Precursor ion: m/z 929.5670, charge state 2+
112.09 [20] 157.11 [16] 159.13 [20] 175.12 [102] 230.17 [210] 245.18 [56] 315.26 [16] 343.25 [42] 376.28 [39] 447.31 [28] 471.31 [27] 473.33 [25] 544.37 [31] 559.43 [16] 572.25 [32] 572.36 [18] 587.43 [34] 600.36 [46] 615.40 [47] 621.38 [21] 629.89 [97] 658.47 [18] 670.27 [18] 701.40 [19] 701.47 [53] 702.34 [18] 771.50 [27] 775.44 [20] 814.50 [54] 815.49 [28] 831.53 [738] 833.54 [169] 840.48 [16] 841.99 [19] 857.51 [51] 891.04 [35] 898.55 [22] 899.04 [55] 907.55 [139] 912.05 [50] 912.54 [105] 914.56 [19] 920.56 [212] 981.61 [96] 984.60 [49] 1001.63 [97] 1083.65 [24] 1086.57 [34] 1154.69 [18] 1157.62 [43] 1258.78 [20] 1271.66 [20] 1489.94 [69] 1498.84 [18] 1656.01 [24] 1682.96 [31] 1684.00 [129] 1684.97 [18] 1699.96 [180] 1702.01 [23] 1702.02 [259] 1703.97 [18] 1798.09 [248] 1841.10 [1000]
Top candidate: (+229.16)-IQETRPLSATK(+229.16)R - secure, 99%
PTMs: a TMT 6/10/11-plex tag on the N-terminus and a TMT 6/10/11-plex tag on K11
Mass error: -0.4 ppm
Share of listed intensity explained: 21%
Backbone bonds with an ion: 6 of 11
Order not fixed by the main ion series: P6-K11
Peak annotations: 175.12 = y1, 1001.63 = y7, 1258.78 = y9, 629.89 = y9^2, 343.25 = b1, 471.31 = b2, 600.36 = b3, 701.40 = b4, 857.51 = b5, 157.11 = y1-18, 984.60 = y7-17, 621.38 = y9-17^2, 1498.84 = y11-17, 840.48 = b5-17, 315.26 = a1, 572.36 = a3, 920.56 = parent-18^2, 112.09 = imm(R-17), 230.17 = intact tag

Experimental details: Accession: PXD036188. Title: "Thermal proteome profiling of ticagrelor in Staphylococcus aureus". The sample analysed here came from Staphylococcus aureus. Experimental condition: tmt mix: ticagrelor doses and temperatures (2D thermal proteome profiling). Protease: trypsin. Source instrument: Q Exactive.